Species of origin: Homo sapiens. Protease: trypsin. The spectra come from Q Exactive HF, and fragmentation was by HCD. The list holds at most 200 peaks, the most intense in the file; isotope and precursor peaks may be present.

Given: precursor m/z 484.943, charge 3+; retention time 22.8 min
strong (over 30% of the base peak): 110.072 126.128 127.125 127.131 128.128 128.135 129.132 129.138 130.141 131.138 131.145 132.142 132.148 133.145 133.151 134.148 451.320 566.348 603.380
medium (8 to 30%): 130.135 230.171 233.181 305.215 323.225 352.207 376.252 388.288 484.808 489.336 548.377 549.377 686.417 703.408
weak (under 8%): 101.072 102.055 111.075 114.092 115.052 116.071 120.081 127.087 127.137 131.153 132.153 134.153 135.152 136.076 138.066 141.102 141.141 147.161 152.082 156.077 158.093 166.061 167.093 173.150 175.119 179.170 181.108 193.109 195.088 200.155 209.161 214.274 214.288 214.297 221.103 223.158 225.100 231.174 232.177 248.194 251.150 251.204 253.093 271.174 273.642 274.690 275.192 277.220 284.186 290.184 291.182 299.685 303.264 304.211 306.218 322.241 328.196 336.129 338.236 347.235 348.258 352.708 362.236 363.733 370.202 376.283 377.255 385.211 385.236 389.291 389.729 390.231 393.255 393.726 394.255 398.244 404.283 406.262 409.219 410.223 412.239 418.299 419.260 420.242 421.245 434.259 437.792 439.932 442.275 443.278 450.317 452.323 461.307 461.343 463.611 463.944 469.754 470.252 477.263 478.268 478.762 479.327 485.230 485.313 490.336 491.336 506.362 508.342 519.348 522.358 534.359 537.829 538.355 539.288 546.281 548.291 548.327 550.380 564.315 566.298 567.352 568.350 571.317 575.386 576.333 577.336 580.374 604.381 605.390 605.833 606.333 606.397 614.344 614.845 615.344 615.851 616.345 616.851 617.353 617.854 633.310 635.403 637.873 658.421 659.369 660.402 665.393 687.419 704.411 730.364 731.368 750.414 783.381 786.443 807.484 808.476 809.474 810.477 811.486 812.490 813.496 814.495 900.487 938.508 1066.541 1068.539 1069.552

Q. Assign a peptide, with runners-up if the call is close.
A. [TMTpro]-ALNM[Oxidation]HDK[TMTpro]
Est. probability: 98%
Not ruled out: none close

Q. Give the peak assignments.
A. imm H 110.07; imm H iso1 111.08; tag reporter 126.13; tag reporter 127.13; tag reporter 127.13; tag reporter 127.14; tag reporter 128.13; tag reporter 128.14; tag reporter 129.13; tag reporter 129.14; tag reporter 130.14; tag reporter 130.14; tag reporter 131.14; tag reporter 131.15; tag reporter 132.14; tag reporter 132.15; tag reporter 132.15; tag reporter 133.15; tag reporter 133.15; tag reporter 134.15; tag reporter 134.15; tag reporter 135.15; int HD-CO 225.10; int HD 253.09; cleaved tag 305.22; cleaved tag iso1 306.22; a1 348.26; y3^2 352.21; y3^2 iso1 352.71; b1 376.25; b1 iso1 377.26; y1 451.32; y1 iso1 452.32; a2 461.34; p-CH4SO^3 463.61; p-CH4SO^3 iso1 463.94; b2 489.34; b2 iso1 490.34; b2 iso2 491.34; y6^2 539.29; y2 566.35; y2 iso1 567.35; y2 iso2 568.35; a3 575.39; b3 603.38; b3 iso1 604.38; b4-CH4SO 686.42; b4-CH4SO iso1 687.42; y3 703.41; y3 iso1 704.41; b4 750.41; y4-CH4SO 786.44; y5-CH4SO 900.49; b6-CH4SO 938.51

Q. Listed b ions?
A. b1, b2, b3 and b4.

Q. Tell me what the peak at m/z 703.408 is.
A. The signal at m/z 703.408 is annotated y3: the last 3 residues (HDK), charge 1+.